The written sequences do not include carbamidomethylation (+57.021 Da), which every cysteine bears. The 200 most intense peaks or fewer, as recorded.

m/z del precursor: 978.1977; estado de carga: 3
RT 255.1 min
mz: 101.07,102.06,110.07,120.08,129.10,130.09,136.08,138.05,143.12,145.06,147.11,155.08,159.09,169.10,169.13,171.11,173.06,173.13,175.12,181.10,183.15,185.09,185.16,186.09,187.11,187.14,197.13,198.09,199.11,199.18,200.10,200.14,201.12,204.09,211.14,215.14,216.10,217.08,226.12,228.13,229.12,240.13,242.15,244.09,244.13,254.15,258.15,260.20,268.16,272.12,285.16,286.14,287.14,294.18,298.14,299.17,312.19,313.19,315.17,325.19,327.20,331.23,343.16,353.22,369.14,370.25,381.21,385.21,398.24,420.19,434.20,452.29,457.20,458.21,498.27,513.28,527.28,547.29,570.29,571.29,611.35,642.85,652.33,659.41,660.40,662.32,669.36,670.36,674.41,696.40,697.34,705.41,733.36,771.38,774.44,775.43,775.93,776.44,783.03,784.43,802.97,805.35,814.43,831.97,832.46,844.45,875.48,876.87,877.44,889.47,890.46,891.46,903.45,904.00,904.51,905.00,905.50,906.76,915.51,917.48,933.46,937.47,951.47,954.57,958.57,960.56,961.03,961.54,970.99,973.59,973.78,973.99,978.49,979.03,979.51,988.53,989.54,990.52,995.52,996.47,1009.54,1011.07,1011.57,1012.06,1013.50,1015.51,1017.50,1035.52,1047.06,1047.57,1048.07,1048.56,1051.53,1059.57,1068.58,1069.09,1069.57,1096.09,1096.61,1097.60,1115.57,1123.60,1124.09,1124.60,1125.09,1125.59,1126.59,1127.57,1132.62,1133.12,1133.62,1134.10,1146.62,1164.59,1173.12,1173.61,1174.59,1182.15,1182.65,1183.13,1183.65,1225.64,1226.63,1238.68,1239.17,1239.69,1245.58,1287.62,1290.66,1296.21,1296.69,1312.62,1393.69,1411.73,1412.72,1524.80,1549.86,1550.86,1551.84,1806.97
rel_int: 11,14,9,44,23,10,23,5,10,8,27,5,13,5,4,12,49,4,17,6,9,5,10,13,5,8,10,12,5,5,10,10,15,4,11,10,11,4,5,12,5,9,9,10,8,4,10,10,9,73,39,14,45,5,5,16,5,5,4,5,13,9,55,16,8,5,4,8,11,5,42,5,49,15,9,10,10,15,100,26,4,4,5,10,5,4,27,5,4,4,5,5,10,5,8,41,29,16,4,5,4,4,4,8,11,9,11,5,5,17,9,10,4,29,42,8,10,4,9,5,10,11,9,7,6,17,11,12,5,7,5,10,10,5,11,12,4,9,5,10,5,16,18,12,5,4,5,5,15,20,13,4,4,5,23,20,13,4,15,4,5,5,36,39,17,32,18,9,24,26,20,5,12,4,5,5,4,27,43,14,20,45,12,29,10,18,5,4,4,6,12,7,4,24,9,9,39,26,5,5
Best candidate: [Carbamyl]-EVANLVQDTLGSLPTILHVDDSLQAIK
Estimated probability: 0.99
PTMs: carbamylation on the N-terminus | Molecular formula: C128H214N34O44 | Monoisotopic mass: 2931.5553 Da | Matched intensity: 58% | Backbone bonds with an ion: 21 of 26 | Precursor neutral mass: 2931.571 Da | Stretches of unproven order: P14-I16, L17-H18, S22-Q24
Matched peaks:
101.07 Imm-Q
102.06 Imm-E
110.07 Imm-H
129.10 y1-H2O
130.09 y1-NH3
143.12 VA-CO internal
145.06 a1
147.11 y1
171.11 VA internal
173.06 b1
173.13 SL-CO internal
181.10 PT-H2O internal
183.15 LP-CO internal
186.09 AN internal
187.14 TL-CO internal
197.13 TL-H2O internal
199.11 PT internal
200.10 QA internal
200.14 NL-CO internal
201.12 SL internal
211.14 LP internal
215.14 TL internal
216.10 QD-CO internal
217.08 DT internal
228.13 NL internal
240.13 LGS-H2O internal
242.15 LQ internal
244.09 QD internal
244.13 a2
258.15 LGS internal
260.20 y2
272.12 b2
285.16 VAN internal
294.18 LPT-H2O internal
299.17 ANL internal
312.19 LPT internal
313.19 LQA internal
315.17 a3
327.20 NLV internal
331.23 y3
343.16 b3
398.24 VANL internal
457.20 b4
458.21 b4 M+1
570.29 b5
571.29 b5 M+1
652.33 b6-NH3
659.41 y6
669.36 b6
670.36 b6 M+1
774.44 y7
775.43 y14++
775.93 y14++ M+1
831.97 y15++
875.48 y16++
889.47 y8
904.00 y17++
904.51 y17++ M+1
988.53 y9
996.47 b9-NH3
1011.07 y19++
1011.57 y19++ M+1
1013.50 b9
1059.57 y20-H2O++
1068.58 y20++
1069.09 y20++ M+1
1123.60 y21-H2O++
1124.09 y21-NH3++
1124.60 y21-NH3++ M+1
1125.09 y21-NH3++ M+2
1125.59 y21-NH3++ M+3
1132.62 y21++
1133.12 y21++ M+1
1133.62 y21++ M+2
1182.15 y22++
1182.65 y22++ M+1
1238.68 y11
1239.69 y11 M+1
1549.86 y14
1550.86 y14 M+1
1806.97 y17

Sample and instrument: Species of origin: Homo sapiens. Enzyme used for proteolysis: trypsin. Precursors were fragmented using HCD.